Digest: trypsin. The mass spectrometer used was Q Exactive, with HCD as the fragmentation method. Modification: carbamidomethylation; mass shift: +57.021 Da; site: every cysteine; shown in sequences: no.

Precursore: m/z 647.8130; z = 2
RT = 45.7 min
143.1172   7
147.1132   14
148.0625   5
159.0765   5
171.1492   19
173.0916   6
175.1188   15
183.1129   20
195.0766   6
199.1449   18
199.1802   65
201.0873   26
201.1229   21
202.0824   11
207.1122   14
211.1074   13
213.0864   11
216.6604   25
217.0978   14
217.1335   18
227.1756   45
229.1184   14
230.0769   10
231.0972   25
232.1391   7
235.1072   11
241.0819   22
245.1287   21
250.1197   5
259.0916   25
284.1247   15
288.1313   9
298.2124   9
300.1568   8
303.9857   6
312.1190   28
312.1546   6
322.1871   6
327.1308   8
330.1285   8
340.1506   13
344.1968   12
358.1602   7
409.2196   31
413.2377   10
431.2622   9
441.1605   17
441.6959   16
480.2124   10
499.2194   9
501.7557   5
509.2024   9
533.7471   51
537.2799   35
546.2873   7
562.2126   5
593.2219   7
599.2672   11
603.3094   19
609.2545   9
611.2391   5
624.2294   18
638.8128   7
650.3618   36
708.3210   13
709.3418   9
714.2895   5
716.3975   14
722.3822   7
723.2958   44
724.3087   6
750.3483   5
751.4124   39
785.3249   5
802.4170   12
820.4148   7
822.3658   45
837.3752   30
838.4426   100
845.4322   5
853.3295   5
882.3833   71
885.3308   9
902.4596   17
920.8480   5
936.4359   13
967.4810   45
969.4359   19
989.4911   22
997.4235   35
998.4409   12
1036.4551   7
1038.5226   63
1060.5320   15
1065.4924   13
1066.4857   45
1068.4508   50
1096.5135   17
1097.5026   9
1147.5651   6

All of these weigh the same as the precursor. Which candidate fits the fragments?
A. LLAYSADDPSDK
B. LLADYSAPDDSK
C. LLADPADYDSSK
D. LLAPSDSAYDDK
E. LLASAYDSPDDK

C, which is LLADPADYDSSK. Per candidate, the matched b and y ions number 5 for A, 8 for B, 11 for C, 5 for D and 5 for E.

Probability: 99%
Peak identities:
m/z 147.11: y1 +K
m/z 599.27: y5
m/z 714.29: y6 +D
m/z 785.32: y7 +A
m/z 882.38: y8 +P
m/z 441.70: y8 2+
m/z 997.42: y9 +D
m/z 1068.45: y10 +A
m/z 227.18: b2 +LL
m/z 298.21: b3 +A
m/z 413.24: b4 +D
m/z 199.18: a2
m/z 638.81: precursor-H2O 2+
Probable co-eluting peptide: EEAESTLQSFR/2 at m/z 648.81, with y1 175.12, b2 259.09, y2 322.19, b3 330.13, y3 409.22, y4 537.28, y5 650.36, y6 751.41, y7 838.44, y8 967.48, y9 1038.52